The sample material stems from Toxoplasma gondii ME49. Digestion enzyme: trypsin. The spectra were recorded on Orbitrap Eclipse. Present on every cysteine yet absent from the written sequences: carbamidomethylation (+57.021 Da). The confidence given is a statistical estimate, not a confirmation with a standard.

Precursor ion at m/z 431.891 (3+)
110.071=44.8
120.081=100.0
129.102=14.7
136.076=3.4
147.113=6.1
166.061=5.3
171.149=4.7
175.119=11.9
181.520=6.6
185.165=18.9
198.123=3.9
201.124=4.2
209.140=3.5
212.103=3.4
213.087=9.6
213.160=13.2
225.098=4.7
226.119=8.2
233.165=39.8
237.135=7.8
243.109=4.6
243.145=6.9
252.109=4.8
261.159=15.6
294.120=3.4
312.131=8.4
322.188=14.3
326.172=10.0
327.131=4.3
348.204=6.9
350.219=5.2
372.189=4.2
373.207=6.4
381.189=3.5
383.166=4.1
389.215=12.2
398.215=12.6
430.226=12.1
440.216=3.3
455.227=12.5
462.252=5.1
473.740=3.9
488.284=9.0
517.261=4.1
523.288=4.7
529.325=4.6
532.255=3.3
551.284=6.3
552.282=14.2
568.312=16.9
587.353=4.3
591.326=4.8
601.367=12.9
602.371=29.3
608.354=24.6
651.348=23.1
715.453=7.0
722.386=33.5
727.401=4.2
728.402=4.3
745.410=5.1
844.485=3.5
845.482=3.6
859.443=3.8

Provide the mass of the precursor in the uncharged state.
1292.651 Da; that is (m/z − 1.00728) times 3.

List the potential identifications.
  FLSSHAVTEFR | confident, 99%

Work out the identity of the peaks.
m/z 175.119: y1
m/z 322.188: y2
m/z 226.119: y3++
m/z 552.282: y4
m/z 651.348: y5
m/z 326.172: y5++
m/z 722.386: y6
m/z 859.443: y7
m/z 430.226: y7++
m/z 473.740: y8++
m/z 517.261: y9++
m/z 261.159: b2
m/z 243.145: b2-H2O
m/z 233.165: a2
m/z 201.124: internal LS
m/z 225.098: internal SH
m/z 294.120: internal SSH-H2O
m/z 312.131: internal SSH
m/z 383.166: internal SSHA
m/z 110.071: imm H
m/z 120.081: imm F
Probable co-eluting peptide: KNPDLVVLVHPLHNK/4 at m/z 431.51, with y1 147.113, y3 398.215, b4 455.227, b5 568.312, y5 608.354, y6 745.410, y7 844.485